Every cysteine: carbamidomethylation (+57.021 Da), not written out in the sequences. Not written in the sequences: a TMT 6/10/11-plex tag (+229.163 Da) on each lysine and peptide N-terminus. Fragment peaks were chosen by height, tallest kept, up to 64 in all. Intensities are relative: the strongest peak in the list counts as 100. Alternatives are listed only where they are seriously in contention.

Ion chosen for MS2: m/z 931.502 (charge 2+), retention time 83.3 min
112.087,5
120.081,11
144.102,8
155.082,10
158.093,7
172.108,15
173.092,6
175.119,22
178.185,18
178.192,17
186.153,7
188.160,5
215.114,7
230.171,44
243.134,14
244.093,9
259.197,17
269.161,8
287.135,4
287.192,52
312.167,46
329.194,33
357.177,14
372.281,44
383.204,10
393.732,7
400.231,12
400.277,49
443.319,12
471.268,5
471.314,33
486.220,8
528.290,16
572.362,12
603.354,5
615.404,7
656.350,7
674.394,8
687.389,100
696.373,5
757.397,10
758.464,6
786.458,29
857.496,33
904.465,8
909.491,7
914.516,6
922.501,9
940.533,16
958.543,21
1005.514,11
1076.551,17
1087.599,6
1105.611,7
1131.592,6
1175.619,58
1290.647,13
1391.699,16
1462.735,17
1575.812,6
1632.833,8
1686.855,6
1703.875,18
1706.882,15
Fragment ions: 175.119 = y1, 329.194 = y3, 400.231 = y4, 471.268 = y5, 528.290 = y6, 656.350 = y7, 757.397 = y8, 904.465 = y9, 1005.514 = y10, 1076.551 = y11, 1175.619 = y12, 1290.647 = y13, 1391.699 = y14, 1462.735 = y15, 1575.812 = y16, 287.192 = b1, 400.277 = b2, 471.314 = b3, 572.362 = b4, 687.389 = b5, 786.458 = b6, 857.496 = b7, 958.543 = b8, 1105.611 = b9, 158.093 = y1-NH3, 215.114 = y2-NH3, 312.167 = y3-NH3, 383.204 = y4-NH3, 940.533 = b8-H2O, 1087.599 = b9-H2O, 259.197 = a1, 372.281 = a2, 443.319 = a3, 758.464 = a6, 922.501 = precursor-H2O^2, 155.082 = internal PG, 173.092 = internal AT, 287.135 = internal TQG, 112.087 = imm R-NH3, 120.081 = imm F, 230.171 = whole tag
Peptide: GLATDVATFTQGAAPGR, probability 0.99
Molecular formula: C78[13C]4H133N22[15N]O26
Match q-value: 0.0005
Organism: Homo sapiens
Order not fixed by the main ion series: P15-G16

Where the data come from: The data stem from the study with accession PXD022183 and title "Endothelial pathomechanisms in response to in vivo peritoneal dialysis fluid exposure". The material is from Homo sapiens. The protease used was trypsin. The measurements used Q Exactive as the mass spectrometer and HCD for fragmentation.